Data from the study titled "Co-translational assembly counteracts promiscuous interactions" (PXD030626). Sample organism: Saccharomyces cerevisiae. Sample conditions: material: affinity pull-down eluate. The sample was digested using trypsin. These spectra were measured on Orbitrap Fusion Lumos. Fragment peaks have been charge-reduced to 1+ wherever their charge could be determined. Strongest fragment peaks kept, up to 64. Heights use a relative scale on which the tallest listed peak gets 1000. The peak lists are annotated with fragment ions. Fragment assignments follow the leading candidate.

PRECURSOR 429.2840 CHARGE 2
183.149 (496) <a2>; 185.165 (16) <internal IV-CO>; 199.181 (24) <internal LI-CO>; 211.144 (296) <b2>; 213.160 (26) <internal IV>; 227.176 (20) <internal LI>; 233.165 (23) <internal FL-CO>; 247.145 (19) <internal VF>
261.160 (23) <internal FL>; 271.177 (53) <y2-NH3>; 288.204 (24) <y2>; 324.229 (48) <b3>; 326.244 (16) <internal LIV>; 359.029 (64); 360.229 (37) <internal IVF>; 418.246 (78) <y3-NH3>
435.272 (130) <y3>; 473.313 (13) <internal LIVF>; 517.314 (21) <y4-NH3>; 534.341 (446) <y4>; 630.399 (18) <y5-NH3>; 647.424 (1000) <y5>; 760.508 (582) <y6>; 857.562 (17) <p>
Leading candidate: PLIVFLR [99%]
Modifications: none; Elemental formula: C43H72N10O8; Matched intensity: 98%; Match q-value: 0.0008; Source protein: Small ribosomal subunit protein eS4B (RPS4B, P0CX36); Protein's organism: Saccharomyces cerevisiae; Termini: one end was not made by the enzyme